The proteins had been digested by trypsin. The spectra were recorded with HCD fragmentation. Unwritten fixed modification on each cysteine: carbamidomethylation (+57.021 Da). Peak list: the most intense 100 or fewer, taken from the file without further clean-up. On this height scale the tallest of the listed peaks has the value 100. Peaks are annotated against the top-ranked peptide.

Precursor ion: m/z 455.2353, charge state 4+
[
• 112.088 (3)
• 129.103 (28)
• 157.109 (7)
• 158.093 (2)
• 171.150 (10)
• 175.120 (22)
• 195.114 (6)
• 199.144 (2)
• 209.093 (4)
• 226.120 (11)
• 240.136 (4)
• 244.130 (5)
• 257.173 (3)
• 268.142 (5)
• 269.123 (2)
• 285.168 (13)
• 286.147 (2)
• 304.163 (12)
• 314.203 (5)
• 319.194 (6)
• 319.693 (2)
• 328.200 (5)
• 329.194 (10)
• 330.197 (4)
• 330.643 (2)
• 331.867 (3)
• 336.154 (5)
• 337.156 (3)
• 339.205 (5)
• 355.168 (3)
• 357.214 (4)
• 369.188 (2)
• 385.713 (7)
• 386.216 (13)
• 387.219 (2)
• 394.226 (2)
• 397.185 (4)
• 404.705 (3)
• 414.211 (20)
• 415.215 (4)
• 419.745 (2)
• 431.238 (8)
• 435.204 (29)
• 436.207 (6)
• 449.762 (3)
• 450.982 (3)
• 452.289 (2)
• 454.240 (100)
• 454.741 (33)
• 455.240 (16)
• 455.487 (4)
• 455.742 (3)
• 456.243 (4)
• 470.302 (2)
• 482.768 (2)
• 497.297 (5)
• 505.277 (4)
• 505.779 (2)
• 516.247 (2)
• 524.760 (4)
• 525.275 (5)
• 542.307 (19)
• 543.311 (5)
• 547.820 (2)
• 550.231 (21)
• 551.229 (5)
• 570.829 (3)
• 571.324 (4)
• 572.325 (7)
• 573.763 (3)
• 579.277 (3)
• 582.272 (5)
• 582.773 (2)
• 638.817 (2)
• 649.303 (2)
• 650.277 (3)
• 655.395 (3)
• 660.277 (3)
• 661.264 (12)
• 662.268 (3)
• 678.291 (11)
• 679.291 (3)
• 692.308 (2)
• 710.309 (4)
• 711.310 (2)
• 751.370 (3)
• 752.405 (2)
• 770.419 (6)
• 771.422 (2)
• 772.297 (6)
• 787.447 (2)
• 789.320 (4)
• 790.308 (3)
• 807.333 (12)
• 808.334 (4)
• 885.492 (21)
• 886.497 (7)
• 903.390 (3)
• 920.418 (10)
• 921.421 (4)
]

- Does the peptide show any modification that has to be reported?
  Modifications to report: none.

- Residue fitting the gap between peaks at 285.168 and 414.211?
  The observed gap, 129.043, agrees with the residue mass of glutamate (E), 129.043.

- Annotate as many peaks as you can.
  175.120 y1 +R, 304.163 y2 +E, 435.204 y3 +M, 550.231 y4 +D, 678.291 y5 +Q, 807.333 y6 +E, 920.418 y7 +L, 524.760 y8^2 +K, 582.272 y9^2 +D, 638.817 y10^2 +I, 285.168 b2 +RQ, 414.211 b3 +E, 542.307 b4 +K, 655.395 b5 +I, 328.200 b5^2, 770.419 b6 +D, 385.713 b6^2, 449.762 b7^2 +K, 570.829 b9^2 +LE, 157.109 y1-H2O, 158.093 y1-NH3, 660.277 y5-H2O, 661.264 y5-NH3, 330.643 y5-H2O^2, 789.320 y6-H2O, 790.308 y6-NH3, 903.390 y7-NH3, 516.247 y8-NH3^2, 573.763 y9-NH3^2, 268.142 b2-NH3, 397.185 b3-NH3, 525.275 b4-NH3, 319.194 b5-H2O^2, 752.405 b6-H2O, 497.297 b8-H2O^2, 257.173 a2, 386.216 a3, 450.982 p-NH3^4, 455.240 p^4, 244.130 int DK, 357.214 int KID, 470.302 int IDKL, 112.088 immonium R-NH3, 319.693 b5-H2O^2 isotope, 387.219 a3 isotope, 415.215 b3 isotope, 436.207 y3 isotope, 455.487 p^4 isotope, 455.742 p^4 2nd isotope, 543.311 b4 isotope, 551.229 y4 isotope, 582.773 y9^2 isotope, 662.268 y5-NH3 isotope, 679.291 y5 isotope, 771.422 b6 isotope, 808.334 y6 isotope, 921.421 y7 isotope

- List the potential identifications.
  1. RQEKIDKLEQDMER (prob. 99%)

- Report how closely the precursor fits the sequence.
  Taking 455.2348 as the calculated m/z, the error equals +1.1 ppm.

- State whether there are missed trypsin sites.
  The enzyme failed to cut after R1, K4 and K7, giving a count of 3.

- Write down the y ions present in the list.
  y1, y2, y3, y4, y5, y6, y7, y8, y9 and y10.